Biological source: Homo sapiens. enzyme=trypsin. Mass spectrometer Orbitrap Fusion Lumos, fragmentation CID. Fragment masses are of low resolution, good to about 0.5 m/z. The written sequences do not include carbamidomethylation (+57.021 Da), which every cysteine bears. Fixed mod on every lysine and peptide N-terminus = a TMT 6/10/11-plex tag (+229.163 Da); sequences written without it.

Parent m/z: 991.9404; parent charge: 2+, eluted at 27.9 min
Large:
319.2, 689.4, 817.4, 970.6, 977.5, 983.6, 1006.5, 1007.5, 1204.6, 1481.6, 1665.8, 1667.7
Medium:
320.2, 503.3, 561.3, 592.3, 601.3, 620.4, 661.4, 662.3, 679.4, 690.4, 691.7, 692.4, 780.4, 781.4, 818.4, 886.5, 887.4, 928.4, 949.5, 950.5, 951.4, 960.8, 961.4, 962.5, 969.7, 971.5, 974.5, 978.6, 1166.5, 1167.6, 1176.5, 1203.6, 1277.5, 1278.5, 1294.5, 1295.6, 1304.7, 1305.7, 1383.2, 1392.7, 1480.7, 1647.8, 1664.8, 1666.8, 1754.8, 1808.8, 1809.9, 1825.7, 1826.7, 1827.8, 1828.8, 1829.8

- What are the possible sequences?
  SWGEQCPETSGTDSGR
Confidence in the match: near certain

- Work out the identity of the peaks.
  y3 319.2; b2 503.3; y6 592.3; a4 661.4; y7 679.4; b4 689.4; y8 780.4; b5 817.4; b5 13C 818.4; a6 949.5; b6 977.5; y10 1006.5; y11 1166.5; b8 1203.6; y12-NH3 1277.5; y12 1294.5; b9 1304.7; y14 1480.7; b13-NH3 1647.8; b13 1664.8; y15 1666.8; b15 1808.8; b15 13C 1809.9